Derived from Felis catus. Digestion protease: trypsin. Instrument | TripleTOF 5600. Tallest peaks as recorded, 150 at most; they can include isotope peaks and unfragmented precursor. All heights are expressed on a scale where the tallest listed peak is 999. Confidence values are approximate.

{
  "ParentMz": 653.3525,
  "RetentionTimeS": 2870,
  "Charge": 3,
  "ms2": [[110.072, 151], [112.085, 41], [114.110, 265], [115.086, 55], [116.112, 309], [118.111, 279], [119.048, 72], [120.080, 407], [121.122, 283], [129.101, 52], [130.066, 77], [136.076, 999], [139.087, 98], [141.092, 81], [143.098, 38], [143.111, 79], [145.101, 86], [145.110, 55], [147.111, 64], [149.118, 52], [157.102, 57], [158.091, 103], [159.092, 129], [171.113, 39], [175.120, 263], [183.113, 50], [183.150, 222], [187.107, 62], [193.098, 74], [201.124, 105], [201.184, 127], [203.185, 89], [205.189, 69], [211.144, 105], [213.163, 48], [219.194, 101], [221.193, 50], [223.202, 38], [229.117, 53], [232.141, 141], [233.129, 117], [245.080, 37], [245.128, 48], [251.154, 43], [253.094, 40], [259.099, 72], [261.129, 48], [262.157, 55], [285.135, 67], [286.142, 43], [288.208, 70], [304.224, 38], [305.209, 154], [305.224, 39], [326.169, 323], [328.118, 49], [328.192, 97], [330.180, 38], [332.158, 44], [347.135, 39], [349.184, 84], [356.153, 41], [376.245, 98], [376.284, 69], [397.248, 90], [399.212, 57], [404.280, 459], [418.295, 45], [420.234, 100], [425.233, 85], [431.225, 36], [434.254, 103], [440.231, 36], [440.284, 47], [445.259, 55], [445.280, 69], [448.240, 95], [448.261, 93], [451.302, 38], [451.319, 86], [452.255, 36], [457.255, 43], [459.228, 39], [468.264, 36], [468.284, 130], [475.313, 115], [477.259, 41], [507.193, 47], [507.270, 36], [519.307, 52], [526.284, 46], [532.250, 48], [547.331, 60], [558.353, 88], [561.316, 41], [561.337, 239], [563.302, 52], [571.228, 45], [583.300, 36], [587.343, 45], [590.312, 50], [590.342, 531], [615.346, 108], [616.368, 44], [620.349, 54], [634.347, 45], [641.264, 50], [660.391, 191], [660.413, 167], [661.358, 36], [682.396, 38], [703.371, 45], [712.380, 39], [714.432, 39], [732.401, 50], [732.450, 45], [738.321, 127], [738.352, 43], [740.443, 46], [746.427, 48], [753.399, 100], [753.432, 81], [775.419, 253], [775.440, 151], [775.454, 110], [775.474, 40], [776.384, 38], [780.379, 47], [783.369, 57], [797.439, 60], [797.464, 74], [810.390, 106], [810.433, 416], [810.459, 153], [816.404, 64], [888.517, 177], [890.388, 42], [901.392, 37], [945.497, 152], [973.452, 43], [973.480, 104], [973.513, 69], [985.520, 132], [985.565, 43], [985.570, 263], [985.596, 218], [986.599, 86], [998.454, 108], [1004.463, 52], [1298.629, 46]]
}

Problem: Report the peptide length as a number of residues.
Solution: Residue count: 15.

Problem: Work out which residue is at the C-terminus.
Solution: R, that is, arginine.

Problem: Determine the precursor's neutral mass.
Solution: 1957.036 Da [(m/z − 1.00728) × 3].

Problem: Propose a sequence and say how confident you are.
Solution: (+304.21)-VADYGYPLDVLVSSR
Probability correct: 99%
Close rivals: n/a

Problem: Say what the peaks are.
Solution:
ion	m/z
reporter	114.110
reporter	116.112
reporter	118.111
reporter	121.122
Imm-Y	136.076
y1-NH3	158.091
y1	175.120
y2-NH3	245.128
PLD internal	326.169
y3-NH3	332.158
y3	349.184
a1	376.284
b1	404.280
y4-NH3	431.225
b2	475.313
y5	561.337
b3	590.342
y6	660.413
b4	753.399
y7	775.440
b5	810.433
y8	888.517
a6	945.497
b6	973.480
y9	985.570